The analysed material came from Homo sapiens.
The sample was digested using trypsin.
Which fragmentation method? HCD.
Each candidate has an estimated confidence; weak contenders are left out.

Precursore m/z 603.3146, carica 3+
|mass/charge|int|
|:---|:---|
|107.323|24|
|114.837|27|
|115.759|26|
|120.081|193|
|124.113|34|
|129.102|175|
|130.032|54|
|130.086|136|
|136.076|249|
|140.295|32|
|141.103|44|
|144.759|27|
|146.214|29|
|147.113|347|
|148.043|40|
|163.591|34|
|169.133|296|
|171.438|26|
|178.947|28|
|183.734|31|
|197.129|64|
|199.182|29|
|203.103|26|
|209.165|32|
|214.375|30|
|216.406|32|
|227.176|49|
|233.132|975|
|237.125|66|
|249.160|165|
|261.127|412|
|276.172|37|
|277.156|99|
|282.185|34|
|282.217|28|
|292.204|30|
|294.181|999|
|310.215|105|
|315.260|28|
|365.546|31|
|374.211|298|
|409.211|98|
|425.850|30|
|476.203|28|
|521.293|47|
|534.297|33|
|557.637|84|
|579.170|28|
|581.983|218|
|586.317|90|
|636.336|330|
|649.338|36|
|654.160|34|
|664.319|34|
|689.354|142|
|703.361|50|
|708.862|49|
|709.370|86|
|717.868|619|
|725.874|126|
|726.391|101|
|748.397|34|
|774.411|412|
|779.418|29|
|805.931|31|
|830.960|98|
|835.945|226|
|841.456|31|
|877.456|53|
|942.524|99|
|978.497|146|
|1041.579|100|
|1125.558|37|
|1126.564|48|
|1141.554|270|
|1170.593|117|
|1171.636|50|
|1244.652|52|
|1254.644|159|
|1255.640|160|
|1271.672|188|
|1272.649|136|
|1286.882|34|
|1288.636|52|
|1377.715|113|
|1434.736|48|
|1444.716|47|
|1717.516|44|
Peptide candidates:
1. M(+15.99)LLYTEVTRYLDFK | 0.99
Molecular formula: C84H130N18O24S; Calculated monoisotopic mass: 1806.9226 Da; Mass error: -0.4 ppm; Share of listed intensity explained: 64%; Precursor neutral mass: 1806.922 Da
Annotated peaks: {"120.08": "immonium F", "129.10": "y1-H2O", "130.09": "y1-NH3", "136.08": "immonium Y", "147.11": "y1", "197.13": "b2-CH4SO", "199.18": "int LL-CO", "227.18": "int LL", "233.13": "a2", "261.13": "b2", "276.17": "y2-H2O", "277.16": "y2-NH3", "294.18": "y2", "310.22": "b3-CH4SO", "374.21": "b3", "409.21": "y3", "521.29": "y8(2+)", "581.98": "precursor-CH4SO(3+)", "636.34": "y10(2+)", "708.86": "y11-H2O(2+)", "717.87": "y11(2+)", "774.41": "y12(2+)", "830.96": "y13(2+)", "841.46": "y6", "1041.58": "y8", "1254.64": "y10-NH3", "1255.64": "y10-NH3 M+1", "1271.67": "y10", "1434.74": "y11"}